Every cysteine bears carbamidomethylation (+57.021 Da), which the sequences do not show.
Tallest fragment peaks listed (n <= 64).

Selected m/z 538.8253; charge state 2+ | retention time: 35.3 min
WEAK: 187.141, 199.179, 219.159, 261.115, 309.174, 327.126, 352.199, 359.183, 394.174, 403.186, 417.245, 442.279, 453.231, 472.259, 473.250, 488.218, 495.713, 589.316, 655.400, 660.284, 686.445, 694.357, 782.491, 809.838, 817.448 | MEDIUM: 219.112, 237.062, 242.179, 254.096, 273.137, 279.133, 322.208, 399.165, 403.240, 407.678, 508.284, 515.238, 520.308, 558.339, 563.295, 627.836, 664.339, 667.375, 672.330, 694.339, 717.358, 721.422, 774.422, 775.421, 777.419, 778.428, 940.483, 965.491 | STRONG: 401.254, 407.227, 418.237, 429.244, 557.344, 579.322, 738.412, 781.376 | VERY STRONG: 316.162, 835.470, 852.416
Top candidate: LKPAFIKPY, 99%
Modified residues: none
Chemical formula: C55H85N11O11
Calculated monoisotopic mass: 1075.6430 Da
Mass error: -6.5 ppm
Matched intensity: 44%
Bonds covered: 6 of 8
Neutral mass: 1075.636 Da
Termini: one end was not made by the enzyme
Order not fixed by the main ion series: L1-K2, P8-Y9
Assignments: 279.133 y2 | 407.227 y3 | 520.308 y4 | 667.375 y5 | 738.412 y6 | 835.470 y7 | 418.237 y7²⁺ | 557.344 b5 | 322.208 b3-NH3 | 316.162 internal PAF | 429.244 internal PAFI

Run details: This one is from Homo sapiens. Experimental condition: material: esophagogastric junction tissue. The proteins had been digested by trypsin. Instrument | autoflex.